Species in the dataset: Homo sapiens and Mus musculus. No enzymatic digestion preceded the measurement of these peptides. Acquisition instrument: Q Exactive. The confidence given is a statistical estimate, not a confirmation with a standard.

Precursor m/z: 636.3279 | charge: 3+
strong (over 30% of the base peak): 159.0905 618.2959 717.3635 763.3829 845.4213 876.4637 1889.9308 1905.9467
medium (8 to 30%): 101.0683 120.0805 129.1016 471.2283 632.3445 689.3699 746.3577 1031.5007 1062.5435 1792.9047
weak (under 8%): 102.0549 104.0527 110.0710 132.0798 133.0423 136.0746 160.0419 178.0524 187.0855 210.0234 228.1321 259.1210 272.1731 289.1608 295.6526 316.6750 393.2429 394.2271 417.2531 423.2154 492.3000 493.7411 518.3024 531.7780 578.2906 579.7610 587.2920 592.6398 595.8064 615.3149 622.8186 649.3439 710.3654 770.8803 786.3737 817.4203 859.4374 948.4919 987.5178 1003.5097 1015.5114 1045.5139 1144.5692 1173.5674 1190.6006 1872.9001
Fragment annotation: y2 +RN (289.1608) | y3 +K (417.2531) | y4 +T (518.3024) | y5 +N (632.3445) | y5++ (316.6750) | y6 +M (763.3829) | y7 +L (876.4637) | y8 +W (1062.5435) | y8++ (531.7780) | y9 +Q (1190.6006) | y9++ (595.8064) | b4 (471.2283) | b5 +F (618.2959) | b6 +V (717.3635) | b7 +Q (845.4213) | b7++ (423.2154) | b8 +W (1031.5007) | y5-NH3 (615.3149) | y6-NH3 (746.3577) | y7-NH3 (859.4374) | y8-NH3 (1045.5139) | y9-NH3 (1173.5674) | y9-NH3++ (587.2920) | y11-NH3++ (710.3654) | a6 (689.3699) | a8 (1003.5097) | int. VQ (228.1321) | imm. M (104.0527) | imm. F (120.0805) | imm. W (159.0905)
Likeliest peptide: RAQDFVQWLMNTKRN
Est. probability: 0.99
Other contenders: -
Modified residues: none | Chemical formula: C83H131N27O23S | Calculated mass: 1905.9632 Da | Bonds covered: 10 of 14 | Order taken from the database: R1-D4, R14-N15